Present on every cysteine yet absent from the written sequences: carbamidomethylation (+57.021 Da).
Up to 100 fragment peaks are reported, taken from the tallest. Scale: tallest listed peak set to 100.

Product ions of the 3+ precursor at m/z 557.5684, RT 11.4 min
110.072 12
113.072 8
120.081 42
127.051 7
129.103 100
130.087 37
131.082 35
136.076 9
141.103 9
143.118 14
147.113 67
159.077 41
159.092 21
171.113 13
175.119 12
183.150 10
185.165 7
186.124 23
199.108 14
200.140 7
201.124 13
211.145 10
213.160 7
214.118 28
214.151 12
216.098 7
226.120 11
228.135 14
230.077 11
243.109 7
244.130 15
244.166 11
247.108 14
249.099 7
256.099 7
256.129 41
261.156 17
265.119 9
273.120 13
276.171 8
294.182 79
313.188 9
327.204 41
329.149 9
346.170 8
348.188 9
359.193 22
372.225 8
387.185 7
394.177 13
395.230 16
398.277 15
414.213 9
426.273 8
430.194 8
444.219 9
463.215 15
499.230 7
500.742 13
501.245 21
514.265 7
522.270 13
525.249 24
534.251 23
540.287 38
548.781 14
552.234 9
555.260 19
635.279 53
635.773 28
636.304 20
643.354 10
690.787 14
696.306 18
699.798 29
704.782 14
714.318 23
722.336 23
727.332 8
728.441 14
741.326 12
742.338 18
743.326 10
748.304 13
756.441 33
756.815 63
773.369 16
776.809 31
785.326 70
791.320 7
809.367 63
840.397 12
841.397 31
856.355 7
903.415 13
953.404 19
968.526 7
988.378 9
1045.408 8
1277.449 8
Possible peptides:
#1 TGNECRPESDCAFK (near certain, 99%)
Elemental formula: C66H103N21O26S2
Theoretical neutral mass: 1669.6825 Da
Precursor error: +0.5 ppm
Cleavages seen: 10 of 13
From protein: Disintegrin and metalloproteinase domain-containing protein 10 (adam10a, A0A1D5NT24)
Species: Danio rerio
Residues the ladder does not order: E8-D10, C11-A12
Identified fragments: 147.113: y(1), 294.182: y(2), 525.249: y(4), 856.355: y(7), 953.404: y(8), 555.260: y(9)²⁺, 635.279: y(10)²⁺, 699.798: y(11)²⁺, 756.815: y(12)²⁺, 785.326: y(13)²⁺, 159.077: b(2), 273.120: b(3), 129.103: y(1)-H2O, 130.087: y(1)-NH3, 276.171: y(2)-H2O, 690.787: y(11)-H2O²⁺, 748.304: y(12)-NH3²⁺, 776.809: y(13)-NH3²⁺, 131.082: a(2), 120.081: Imm-F

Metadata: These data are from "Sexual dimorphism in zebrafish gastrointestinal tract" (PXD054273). organism=Danio rerio. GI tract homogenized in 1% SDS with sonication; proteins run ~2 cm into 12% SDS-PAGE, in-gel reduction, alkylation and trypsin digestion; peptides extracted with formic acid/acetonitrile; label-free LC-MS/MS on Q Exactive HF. Sample details: material: gastrointestinal tract. Digestion was done with trypsin. The instrument was Q Exactive HF, and the fragmentation method was HCD.